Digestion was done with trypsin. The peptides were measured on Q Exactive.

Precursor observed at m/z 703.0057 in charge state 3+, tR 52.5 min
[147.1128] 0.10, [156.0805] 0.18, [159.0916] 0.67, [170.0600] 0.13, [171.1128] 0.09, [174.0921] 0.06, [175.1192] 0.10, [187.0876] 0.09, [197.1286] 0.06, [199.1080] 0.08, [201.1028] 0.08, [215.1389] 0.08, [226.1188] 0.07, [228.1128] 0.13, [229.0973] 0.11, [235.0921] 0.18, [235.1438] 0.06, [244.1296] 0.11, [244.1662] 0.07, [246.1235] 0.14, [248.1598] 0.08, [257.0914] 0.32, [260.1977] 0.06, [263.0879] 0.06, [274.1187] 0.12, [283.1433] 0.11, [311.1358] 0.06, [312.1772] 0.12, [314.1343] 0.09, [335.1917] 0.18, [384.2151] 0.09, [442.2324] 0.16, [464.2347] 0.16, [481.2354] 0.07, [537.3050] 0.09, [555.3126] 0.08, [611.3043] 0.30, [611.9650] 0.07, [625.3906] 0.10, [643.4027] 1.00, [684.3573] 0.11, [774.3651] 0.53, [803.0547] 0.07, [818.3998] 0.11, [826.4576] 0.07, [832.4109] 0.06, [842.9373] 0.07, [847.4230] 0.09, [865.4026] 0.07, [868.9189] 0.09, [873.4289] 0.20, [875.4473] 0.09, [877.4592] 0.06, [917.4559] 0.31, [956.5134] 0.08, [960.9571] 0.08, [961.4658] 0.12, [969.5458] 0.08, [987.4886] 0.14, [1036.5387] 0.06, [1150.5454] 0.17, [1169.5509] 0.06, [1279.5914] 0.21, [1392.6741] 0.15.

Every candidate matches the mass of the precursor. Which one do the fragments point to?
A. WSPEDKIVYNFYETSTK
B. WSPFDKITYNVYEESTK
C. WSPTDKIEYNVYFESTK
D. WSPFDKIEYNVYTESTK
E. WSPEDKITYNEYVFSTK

Chosen: C (WSPTDKIEYNVYFESTK).

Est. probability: 99%
Fragment assignments: 159.09 immonium W, 774.37 y6, 917.46 y15^2+, 611.30 y5, 1279.59 y10, 873.43 y7, 335.19 y3, 1150.55 y9, 442.23 internal PTDK, 464.23 y4, 1392.67 y11, 987.49 y8, 246.12 a2, 961.47 y16^2+ isotope, 274.12 b2, 244.13 internal DK, 684.36 internal PTDKIE, 818.40 y13^2+, 147.11 y1, 314.13 internal PTD, 868.92 y14^2+, 171.11 internal PT-28, 248.16 y2, 960.96 y16^2+, 555.31 internal PTDKI, 199.11 internal PT, 611.97 y15^3+